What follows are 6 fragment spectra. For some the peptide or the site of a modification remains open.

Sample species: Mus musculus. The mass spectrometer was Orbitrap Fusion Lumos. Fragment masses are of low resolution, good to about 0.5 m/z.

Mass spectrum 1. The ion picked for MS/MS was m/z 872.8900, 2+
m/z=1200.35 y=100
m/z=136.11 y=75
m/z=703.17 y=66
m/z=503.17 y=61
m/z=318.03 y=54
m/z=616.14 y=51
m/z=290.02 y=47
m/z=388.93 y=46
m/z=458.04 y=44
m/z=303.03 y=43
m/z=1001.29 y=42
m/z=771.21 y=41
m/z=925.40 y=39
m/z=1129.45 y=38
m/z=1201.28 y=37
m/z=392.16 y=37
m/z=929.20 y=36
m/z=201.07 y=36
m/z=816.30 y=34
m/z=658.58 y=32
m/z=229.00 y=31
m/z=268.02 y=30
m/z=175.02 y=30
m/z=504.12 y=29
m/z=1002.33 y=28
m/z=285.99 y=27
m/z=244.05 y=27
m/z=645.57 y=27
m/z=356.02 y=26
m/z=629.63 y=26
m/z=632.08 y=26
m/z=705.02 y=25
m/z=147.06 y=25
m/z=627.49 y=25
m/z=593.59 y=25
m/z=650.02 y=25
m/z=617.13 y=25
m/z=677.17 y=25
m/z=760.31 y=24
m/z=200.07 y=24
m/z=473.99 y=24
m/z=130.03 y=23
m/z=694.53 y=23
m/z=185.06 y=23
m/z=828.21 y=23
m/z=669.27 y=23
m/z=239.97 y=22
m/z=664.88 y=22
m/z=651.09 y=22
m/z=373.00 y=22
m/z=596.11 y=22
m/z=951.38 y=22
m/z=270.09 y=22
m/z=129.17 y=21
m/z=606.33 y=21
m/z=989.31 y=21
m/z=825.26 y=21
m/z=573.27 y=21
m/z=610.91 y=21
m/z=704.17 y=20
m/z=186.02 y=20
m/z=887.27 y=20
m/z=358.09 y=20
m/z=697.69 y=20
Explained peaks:
mz,ion
175.02,y1 +R
356.02,y2 +T[+79.9663]
503.17,y3 +M[+15.9949]
616.14,y4 +L
929.20,y7 +IEA
703.17,b5
1129.45,b9
669.27,y5-H2O
185.06,a2
816.30,y6 or b6
617.13,y4 isotope
704.17,b5 isotope
Suggested sequence: LVKT[+79.9663]T[+79.9663]LIEALM[+15.9949]T[+79.9663]R
Match confidence: 0.98

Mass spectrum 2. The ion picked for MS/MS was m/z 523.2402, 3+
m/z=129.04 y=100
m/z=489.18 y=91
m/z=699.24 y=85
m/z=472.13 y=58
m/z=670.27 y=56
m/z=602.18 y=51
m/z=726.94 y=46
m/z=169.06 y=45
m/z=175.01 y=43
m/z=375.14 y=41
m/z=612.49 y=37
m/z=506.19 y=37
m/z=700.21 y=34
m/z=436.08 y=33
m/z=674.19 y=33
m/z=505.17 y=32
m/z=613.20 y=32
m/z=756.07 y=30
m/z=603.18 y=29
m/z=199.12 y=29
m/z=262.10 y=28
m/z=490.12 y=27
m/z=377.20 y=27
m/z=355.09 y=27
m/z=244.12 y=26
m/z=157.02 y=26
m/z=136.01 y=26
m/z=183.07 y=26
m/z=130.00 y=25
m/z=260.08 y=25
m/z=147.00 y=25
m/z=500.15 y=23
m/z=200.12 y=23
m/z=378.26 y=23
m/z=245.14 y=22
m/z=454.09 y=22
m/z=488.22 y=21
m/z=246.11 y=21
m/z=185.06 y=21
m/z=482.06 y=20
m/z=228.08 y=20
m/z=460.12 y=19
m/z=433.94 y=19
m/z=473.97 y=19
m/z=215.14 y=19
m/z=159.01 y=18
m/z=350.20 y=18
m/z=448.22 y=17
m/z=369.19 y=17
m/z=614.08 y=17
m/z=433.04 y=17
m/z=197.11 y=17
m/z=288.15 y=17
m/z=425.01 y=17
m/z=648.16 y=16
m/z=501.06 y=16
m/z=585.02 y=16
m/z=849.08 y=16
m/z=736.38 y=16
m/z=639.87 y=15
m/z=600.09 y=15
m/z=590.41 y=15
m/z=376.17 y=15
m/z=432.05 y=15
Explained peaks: -
Suggested sequence: unknown

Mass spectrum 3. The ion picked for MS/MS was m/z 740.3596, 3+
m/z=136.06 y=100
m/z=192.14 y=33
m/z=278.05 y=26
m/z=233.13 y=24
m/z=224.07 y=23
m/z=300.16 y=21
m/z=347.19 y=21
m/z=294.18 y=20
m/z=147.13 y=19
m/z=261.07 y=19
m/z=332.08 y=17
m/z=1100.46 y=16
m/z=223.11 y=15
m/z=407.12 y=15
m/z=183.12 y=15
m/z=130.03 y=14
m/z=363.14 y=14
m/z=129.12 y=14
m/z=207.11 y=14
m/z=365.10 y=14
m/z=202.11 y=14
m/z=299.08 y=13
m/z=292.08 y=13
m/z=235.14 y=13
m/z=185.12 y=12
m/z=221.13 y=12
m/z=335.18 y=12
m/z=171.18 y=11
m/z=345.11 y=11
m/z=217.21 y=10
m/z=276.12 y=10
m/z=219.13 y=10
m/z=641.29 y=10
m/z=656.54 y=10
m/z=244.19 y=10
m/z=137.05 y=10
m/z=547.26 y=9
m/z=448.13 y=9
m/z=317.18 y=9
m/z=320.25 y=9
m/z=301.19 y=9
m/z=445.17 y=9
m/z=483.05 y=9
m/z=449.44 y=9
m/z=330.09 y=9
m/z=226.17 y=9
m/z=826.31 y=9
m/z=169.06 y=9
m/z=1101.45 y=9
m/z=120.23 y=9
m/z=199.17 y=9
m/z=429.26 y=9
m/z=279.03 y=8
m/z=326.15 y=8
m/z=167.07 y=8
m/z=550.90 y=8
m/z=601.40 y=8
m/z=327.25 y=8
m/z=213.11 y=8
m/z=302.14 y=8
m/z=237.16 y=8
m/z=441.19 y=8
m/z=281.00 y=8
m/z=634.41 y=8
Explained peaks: -
Suggested sequence: no peptide assigned

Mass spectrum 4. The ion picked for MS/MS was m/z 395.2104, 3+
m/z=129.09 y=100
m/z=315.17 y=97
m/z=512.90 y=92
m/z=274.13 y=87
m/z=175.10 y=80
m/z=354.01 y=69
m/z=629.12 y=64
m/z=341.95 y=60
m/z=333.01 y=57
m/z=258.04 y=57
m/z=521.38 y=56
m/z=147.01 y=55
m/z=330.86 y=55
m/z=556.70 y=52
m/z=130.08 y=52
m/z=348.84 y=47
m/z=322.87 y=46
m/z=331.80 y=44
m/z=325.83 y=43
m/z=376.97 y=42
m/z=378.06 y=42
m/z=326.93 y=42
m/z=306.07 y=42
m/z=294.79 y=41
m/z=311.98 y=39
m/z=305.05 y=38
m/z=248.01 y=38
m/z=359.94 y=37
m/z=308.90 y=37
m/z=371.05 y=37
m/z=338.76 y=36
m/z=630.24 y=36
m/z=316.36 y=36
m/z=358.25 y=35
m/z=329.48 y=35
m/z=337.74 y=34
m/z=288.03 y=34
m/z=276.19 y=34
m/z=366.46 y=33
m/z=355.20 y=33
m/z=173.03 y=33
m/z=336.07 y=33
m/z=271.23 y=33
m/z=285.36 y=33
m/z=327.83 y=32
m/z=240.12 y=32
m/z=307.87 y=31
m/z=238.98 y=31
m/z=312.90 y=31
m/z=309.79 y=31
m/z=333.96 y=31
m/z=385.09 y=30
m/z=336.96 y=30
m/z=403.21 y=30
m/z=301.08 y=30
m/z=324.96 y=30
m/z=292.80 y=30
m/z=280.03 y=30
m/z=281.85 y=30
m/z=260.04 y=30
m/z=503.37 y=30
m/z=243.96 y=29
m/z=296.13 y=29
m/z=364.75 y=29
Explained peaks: -
Suggested sequence: no peptide assigned

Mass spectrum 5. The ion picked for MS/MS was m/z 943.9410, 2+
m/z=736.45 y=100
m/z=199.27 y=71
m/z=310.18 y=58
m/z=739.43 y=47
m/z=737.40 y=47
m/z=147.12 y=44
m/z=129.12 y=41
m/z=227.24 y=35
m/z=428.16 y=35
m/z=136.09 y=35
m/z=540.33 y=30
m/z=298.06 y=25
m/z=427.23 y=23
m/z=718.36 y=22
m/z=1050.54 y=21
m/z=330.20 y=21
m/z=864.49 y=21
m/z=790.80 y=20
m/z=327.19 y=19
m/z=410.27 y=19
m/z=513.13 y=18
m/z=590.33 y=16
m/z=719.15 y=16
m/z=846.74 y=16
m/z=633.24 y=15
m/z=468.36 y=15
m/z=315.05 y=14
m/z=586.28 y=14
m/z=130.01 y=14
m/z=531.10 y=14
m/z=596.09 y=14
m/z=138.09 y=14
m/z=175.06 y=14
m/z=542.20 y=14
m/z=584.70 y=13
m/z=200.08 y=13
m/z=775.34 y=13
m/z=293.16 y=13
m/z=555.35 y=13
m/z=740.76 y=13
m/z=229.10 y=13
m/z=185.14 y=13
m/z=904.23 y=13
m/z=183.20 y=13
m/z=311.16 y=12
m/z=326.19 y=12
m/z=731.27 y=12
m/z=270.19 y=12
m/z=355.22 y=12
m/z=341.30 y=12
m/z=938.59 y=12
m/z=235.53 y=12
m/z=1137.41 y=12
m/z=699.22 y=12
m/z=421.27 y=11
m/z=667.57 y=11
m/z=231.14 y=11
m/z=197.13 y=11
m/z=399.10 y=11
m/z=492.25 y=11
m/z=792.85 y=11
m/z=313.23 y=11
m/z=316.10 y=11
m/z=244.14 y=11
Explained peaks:
mz,ion
147.12,y1 +K
310.18,y2 +Y
540.33,y4 +TE
736.45,y6 +PV
864.49,y7 +K
1050.54,y8 +W
227.24,b2 +LL
330.20,b3 +C
427.23,b4 +P
542.20,b5 +D
129.12,y1-H2O
293.16,y2-NH3
718.36,y6-H2O
739.43,b7-H3PO4
199.27,a2
136.09,immonium Y
737.40,y6 isotope
Suggested sequence: LLCPDNT[+79.9663]WKPVTEYK
Match confidence: 0.99

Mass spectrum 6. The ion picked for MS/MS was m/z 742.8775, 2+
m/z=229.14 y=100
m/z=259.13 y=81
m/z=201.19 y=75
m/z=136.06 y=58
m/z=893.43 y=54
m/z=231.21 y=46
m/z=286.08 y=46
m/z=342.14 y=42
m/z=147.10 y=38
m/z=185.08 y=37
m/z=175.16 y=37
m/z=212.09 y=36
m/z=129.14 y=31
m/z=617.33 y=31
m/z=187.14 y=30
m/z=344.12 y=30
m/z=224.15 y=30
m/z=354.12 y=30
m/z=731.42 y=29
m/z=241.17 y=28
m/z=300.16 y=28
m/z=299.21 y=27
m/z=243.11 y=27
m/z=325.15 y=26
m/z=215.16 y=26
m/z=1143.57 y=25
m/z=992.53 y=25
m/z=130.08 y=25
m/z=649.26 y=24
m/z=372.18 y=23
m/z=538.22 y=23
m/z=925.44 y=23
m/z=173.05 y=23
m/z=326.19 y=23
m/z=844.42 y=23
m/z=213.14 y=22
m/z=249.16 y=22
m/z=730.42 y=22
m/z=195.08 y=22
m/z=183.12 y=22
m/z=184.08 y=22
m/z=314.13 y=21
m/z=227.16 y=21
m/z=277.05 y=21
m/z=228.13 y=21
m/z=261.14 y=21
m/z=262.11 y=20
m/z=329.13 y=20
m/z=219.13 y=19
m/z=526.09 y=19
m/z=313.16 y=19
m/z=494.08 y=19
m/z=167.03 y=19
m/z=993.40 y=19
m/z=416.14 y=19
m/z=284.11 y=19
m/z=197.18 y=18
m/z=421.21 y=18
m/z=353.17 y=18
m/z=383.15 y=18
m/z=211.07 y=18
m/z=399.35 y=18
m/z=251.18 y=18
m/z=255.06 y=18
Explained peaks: -
Suggested sequence: no reliable match